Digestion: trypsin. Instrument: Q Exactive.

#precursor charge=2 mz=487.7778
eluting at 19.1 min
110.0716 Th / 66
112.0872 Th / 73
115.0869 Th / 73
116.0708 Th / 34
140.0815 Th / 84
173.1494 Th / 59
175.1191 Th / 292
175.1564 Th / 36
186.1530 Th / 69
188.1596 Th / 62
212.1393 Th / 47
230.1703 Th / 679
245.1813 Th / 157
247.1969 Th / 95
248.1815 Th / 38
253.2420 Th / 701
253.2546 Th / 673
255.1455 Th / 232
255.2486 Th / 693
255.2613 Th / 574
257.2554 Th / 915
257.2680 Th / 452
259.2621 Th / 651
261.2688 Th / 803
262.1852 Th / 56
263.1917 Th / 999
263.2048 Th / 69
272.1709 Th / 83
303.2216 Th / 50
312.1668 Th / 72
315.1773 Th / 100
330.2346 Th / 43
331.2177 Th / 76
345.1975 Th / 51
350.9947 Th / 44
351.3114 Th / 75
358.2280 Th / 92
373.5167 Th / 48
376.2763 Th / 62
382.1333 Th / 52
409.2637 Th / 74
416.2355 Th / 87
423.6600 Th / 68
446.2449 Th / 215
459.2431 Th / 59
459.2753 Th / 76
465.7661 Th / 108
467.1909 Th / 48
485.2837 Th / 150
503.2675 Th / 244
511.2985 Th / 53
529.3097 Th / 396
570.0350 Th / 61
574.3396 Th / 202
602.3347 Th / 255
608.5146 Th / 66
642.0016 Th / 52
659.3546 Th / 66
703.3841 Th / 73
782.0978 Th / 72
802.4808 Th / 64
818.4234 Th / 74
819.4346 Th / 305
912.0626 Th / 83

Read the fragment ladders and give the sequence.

A neutral mass of 973.541 Da follows from the precursor at m/z 487.7778 with charge 2+.

y ladder from the C-terminus, baseline water + proton = 19.018:
y1 175.1191: +156.1013 = R
y2 272.1709: +97.0518 = P
y? 529.3097: +257.1388 = a mass that would fit R + T
Last y ion to MH+: 445.24 = a mass that would fit C + L/I, or D + T, or E + S, after taking off the terminal +229.16

b ladder, starting at 1.007 for a proton, read from the N-terminus:
b1 331.2177: +330.2104 = T with the terminal +229.16
b2 446.2449: +115.0272 = a gap consistent with D
b3 503.2675: +57.0226 = G
b4 602.3347: +99.0672 = V
b5 703.3841: +101.0494 = T
Whole peptide (MH+, less water) minus the last b ion: 253.15 = a mass that would fit P + R

Together the steps give [TMT6plex]-T<gap 115.0272>GVTPR, with each open stretch written as its mass.

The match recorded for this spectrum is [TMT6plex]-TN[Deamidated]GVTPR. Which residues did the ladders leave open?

115.0272: N[Deamidated], 115.027 by calculation
Calculated mass 973.540 Da; observed 973.541 Da.

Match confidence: 0.99
Fragment assignments: 112.0872 imm(R-NH3); 175.1191 y1; 230.1703 whole tag; 255.1455 y2-NH3; 272.1709 y2; 303.2216 a1; 331.2177 b1; 446.2449 b2; 503.2675 b3; 511.2985 y5-H2O; 529.3097 y5; 574.3396 a4; 602.3347 b4; 703.3841 b5